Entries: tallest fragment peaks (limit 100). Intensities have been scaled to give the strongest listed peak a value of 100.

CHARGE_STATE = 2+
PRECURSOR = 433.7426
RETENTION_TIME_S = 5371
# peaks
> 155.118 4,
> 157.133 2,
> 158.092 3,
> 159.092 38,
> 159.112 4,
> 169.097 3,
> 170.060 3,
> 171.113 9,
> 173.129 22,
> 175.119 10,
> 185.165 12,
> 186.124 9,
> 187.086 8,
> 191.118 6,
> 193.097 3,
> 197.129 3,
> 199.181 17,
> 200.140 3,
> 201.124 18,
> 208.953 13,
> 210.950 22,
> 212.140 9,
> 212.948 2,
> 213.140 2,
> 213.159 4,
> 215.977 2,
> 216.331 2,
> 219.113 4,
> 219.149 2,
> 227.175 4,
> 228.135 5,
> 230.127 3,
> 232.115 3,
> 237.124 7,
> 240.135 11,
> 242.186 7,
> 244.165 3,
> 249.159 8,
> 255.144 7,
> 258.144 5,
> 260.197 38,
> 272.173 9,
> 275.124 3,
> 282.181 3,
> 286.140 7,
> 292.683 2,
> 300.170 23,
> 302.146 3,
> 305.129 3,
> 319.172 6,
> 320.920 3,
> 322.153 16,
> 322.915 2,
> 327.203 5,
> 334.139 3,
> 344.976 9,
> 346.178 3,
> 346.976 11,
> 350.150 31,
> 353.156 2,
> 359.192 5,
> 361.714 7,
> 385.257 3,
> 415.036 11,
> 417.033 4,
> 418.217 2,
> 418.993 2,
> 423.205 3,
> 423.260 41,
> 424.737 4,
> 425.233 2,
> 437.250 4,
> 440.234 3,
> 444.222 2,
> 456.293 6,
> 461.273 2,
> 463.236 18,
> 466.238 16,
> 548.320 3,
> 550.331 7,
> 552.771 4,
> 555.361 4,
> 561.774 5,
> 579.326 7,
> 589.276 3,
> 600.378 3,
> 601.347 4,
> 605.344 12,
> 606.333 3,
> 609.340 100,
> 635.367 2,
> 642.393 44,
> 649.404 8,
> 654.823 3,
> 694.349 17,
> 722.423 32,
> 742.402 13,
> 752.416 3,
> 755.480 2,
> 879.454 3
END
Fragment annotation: 260.197 = y2; 423.260 = y3; 609.340 = y4; 722.423 = y5; 361.714 = y5 2+; 258.144 = b3; 444.222 = b4; 242.186 = y2-H2O; 240.135 = b3-H2O; 589.276 = b5-H2O; 424.737 = p-H2O 2+; 425.233 = p-NH3 2+; 463.236 = int. LWY; 159.092 = immonium W
First choice: GSLWYIK
Confidence: confident, 98%
Elemental formula: C43H63N9O10
Calculated monoisotopic mass: 865.4698 Da
Species: Aquifex aeolicus
Observed mass: 865.471 Da
Residues whose order the peaks leave open: G1-S2, I6-K7

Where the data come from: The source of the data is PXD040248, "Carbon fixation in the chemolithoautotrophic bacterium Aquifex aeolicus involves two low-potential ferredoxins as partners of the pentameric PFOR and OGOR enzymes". Biological source: Aquifex aeolicus. Experimental condition: strain: VF5; material: cells; medium: SME mineral medium with thiosulfate under H2/CO2; time: late exponential phase; extract: total protein extract (5% SDS), S-Trap digestion. Proteins were cut into peptides with trypsin. These are HCD spectra acquired on Q Exactive.